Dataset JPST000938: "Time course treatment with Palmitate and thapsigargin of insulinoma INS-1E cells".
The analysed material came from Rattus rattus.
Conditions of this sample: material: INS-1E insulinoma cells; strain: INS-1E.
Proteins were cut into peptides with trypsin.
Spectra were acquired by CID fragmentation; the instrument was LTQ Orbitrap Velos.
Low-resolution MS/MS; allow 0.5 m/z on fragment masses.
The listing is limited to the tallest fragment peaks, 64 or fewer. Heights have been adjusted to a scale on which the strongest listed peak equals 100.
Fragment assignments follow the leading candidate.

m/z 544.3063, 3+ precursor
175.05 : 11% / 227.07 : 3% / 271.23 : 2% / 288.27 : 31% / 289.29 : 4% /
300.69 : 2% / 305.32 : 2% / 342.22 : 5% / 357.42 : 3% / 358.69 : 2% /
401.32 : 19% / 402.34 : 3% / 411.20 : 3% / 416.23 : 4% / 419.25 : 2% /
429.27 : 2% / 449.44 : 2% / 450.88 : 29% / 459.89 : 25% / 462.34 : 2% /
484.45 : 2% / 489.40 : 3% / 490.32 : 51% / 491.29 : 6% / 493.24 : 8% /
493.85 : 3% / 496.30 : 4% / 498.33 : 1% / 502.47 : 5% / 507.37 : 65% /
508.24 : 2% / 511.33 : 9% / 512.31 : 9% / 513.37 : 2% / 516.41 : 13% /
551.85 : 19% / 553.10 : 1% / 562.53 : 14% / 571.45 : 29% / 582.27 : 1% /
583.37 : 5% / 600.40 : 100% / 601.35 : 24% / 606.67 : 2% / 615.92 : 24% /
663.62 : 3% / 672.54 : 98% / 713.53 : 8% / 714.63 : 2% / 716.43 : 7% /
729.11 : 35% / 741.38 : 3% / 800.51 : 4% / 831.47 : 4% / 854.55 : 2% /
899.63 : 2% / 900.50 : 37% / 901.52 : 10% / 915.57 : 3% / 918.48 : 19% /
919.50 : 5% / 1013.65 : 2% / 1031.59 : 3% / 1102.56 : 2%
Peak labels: 175.05 y1+; 271.23 y2-NH3+; 288.27 y2+; 300.69 y5++; 357.42 y6++; 416.23 b6++; 419.25 b2+; 450.88 b7-H2O++; 459.89 b7++; 490.32 b3+; 491.29 b3+ iso1; 507.37 b8-H2O++; 511.33 y4-H2O+; 516.41 b8++; 551.85 b9++; 562.53 y10-H2O++; 571.45 y10++; 583.37 y5-NH3+; 600.40 y5+; 601.35 y5+ iso1; 615.92 b10++; 672.54 b11++; 713.53 y6+; 714.63 y6+ iso1; 716.43 b5+; 729.11 b12++; 800.51 y7+; 831.47 b6+; 900.50 b7-H2O+; 901.52 b7-H2O+ iso1; 915.57 y8+; 918.48 b7+; 919.50 b7+ iso1; 1031.59 b8+; 1102.56 b9+
Peptide: (itraq8)-GGAPEDSLAQLLR
Estimated confidence: secure
Mods: an iTRAQ 8-plex tag on the N-terminus; Molecular formula: C63[13C]7H119N20[15N]O23; Mass error: -1.4 ppm; Share of listed intensity explained: 88%; Bond coverage: 10 of 12; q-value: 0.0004; From protein: RAS p21 protein activator 4 (Rasa4, D3ZQH9)